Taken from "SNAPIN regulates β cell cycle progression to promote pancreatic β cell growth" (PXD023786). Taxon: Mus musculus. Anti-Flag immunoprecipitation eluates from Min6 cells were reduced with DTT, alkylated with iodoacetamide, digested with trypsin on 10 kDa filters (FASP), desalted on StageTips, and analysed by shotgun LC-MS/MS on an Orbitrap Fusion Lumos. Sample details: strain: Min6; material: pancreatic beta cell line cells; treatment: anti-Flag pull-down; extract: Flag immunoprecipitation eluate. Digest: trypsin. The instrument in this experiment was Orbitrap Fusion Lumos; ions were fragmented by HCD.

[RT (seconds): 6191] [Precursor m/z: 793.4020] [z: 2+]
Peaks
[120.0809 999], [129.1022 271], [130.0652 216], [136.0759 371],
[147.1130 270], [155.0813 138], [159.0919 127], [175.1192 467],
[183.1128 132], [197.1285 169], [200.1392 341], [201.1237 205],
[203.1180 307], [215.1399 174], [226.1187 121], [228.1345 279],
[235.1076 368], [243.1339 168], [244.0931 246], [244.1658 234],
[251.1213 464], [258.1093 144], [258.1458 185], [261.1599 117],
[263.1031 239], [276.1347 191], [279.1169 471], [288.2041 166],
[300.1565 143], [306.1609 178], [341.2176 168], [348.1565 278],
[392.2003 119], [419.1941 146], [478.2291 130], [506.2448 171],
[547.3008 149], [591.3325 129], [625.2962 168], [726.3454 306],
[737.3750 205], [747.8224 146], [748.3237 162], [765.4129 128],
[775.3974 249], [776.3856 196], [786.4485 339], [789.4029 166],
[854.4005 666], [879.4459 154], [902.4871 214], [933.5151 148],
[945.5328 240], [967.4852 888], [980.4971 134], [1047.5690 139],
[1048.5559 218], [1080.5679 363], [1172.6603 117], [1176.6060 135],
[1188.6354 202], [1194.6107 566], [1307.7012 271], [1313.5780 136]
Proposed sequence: FMINLLQTFSSER
Confidence: 99%
Alternative assignments: none in contention
Mass error: -4.8 ppm | Intensity explained: 41% | Bond coverage: 9 of 12 | Source protein: Protein VAC14 homolog (Vac14, Q80WQ2) | Organism: Mus musculus
Peak identities:
imm F 120.08
y1 175.12
a2 251.12
b2 279.12
internal INL 341.22
b3 392.20
y7-NH3²⁺ 419.19
y4 478.23
b4 506.24
y5 625.30
y6 726.35
y7 854.40
y8 967.49
y9 1080.57
y10-H2O 1176.61
y10 1194.61
y11 1307.70